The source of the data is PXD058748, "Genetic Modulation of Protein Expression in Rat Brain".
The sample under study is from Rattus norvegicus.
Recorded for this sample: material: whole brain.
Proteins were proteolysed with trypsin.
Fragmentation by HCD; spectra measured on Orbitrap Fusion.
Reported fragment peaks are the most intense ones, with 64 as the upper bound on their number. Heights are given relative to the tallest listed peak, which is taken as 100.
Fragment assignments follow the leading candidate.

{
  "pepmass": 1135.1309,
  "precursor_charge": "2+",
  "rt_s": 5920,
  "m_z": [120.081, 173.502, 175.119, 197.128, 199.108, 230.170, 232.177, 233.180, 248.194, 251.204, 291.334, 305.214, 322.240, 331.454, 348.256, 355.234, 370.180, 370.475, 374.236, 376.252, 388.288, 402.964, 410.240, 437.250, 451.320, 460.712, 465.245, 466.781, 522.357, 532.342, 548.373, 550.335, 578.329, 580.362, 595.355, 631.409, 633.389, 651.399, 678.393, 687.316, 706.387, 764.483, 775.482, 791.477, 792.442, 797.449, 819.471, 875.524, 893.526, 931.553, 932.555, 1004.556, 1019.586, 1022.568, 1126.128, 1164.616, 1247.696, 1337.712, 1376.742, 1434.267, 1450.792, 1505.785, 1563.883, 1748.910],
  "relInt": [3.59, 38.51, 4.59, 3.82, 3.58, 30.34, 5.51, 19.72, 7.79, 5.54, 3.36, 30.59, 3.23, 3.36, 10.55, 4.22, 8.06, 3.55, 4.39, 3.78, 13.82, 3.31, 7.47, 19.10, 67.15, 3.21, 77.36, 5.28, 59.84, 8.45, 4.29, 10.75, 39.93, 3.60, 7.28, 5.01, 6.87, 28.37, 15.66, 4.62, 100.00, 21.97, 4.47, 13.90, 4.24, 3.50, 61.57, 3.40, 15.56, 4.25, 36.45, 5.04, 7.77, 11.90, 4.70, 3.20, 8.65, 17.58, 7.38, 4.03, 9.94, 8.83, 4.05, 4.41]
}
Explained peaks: 305.21 (whole tag), 355.23 (int LQL), 437.25 (a1), 451.32 (y1), 465.25 (b1), 522.36 (y2), 550.34 (a2), 578.33 (b2), 633.39 (y3-H2O), 651.40 (y3), 678.39 (a3), 706.39 (b3), 764.48 (y4), 791.48 (a4), 819.47 (b4), 893.53 (y5), 932.56 (b5), 1004.56 (y6-H2O), 1019.59 (b6), 1022.57 (y6), 1126.13 (p-H2O²⁺), 1247.70 (b8), 1337.71 (y9), 1376.74 (b9), 1450.79 (y10), 1505.79 (b10), 1563.88 (y11)
Peptide candidates:
1. [TMTpro]-C[Carbamidomethyl]LQLLSDLEELEAK[TMTpro]	99%
Modifications: a TMTpro tag on the N-terminus, carbamidomethylation on C1 and a TMTpro tag on K14
Monoisotopic mass: 2268.2532 Da
Intensity explained: 73%
Bond coverage: 12 of 13
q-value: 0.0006
Protein match: Vacuolar ATPase assembly protein VMA22 (Ccdc115, F7FFC1)
Residues whose order the peaks leave open: D7-L8